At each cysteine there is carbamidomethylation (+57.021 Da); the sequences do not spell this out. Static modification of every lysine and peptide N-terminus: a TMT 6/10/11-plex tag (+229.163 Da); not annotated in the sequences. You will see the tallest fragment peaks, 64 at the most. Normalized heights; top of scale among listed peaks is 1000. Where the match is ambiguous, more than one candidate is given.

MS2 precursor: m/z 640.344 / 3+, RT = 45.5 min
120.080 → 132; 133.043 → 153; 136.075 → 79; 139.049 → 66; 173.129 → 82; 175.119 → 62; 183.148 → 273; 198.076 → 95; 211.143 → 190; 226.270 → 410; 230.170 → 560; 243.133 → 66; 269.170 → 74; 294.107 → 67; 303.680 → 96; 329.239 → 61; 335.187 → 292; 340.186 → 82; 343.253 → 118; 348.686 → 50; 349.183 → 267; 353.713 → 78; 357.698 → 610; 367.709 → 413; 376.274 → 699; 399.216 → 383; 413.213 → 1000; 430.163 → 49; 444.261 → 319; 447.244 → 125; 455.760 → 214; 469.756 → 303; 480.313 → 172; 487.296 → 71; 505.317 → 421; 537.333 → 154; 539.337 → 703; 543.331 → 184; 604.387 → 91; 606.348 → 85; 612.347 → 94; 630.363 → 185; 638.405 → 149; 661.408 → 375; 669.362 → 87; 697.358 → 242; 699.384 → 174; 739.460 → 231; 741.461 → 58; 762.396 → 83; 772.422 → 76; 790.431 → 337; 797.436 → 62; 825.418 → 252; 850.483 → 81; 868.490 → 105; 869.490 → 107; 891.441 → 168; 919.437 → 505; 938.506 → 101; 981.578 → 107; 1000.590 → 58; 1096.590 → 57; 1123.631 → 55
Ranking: {"VDVSCEPLEGVEK": 0.99}
Modified residues: only the fixed ones
Elemental formula: C77[13C]8H141N17[15N]2O28S
Calculated monoisotopic mass: 1918.0123 Da
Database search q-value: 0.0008
Source protein: TP53-binding protein 1 (TP53BP1, Q12888)
Position in protein: 768-780
Species: Homo sapiens
Fragment assignments:
  376.27 y1
  230.17 intact tag
  919.44 b6
  505.32 y2
  661.41 y4
  444.26 b2
  630.36 b4
  543.33 b3
  891.44 a6
  133.04 imm. C(cam)
  612.35 b4-H2O
  604.39 y3
  340.19 int(EPL)
  329.24 b1
  1000.59 y7

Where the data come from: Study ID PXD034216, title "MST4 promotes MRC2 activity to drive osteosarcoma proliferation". The sample comes from Homo sapiens. Sample conditions: strain: SaOS-2; material: osteosarcoma cells; tmt mix: MST4 overexpression and empty vector control, three replicates each. Protein digestion was performed with trypsin. Recorded with HCD fragmentation (instrument: Orbitrap Fusion).